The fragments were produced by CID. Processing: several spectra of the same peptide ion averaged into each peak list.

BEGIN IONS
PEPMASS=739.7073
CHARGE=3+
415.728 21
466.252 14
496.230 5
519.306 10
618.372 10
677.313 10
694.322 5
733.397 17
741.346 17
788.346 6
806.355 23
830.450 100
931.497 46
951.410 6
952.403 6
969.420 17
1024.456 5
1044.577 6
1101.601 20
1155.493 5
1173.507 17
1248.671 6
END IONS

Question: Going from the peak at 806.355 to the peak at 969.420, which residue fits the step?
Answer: Measured gap 163.065 versus residue mass 163.063: a match to tyrosine (Y).

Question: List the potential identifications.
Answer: LSYGGAQEYFGITPDVTTLGK
How sure: 99%

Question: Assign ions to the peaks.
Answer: 519.306 [y(5)] | 618.372 [y(6)] | 733.397 [y(7)] | 830.450 [y(8)] | 415.728 [y(8) 2+] | 931.497 [y(9)] | 466.252 [y(9) 2+] | 1044.577 [y(10)] | 1101.601 [y(11)] | 1248.671 [y(12)] | 677.313 [b(7)] | 806.355 [b(8)] | 969.420 [b(9)] | 1173.507 [b(11)] | 788.346 [b(8)-H2O] | 951.410 [b(9)-H2O] | 1155.493 [b(11)-H2O] | 952.403 [b(9)-H2O isotope]

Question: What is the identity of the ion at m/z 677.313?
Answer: Peak at m/z 677.313, assigned b(7): the first 7 residues (LSYGGAQ), charge 1+.

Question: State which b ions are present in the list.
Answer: b7, b8, b9 and b11.

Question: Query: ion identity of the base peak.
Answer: m/z 830.450 is assigned as y(8), that is, the last 8 residues (PDVTTLGK), charge 1+.

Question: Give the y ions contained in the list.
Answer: y5, y6, y7, y8, y9, y10, y11 and y12.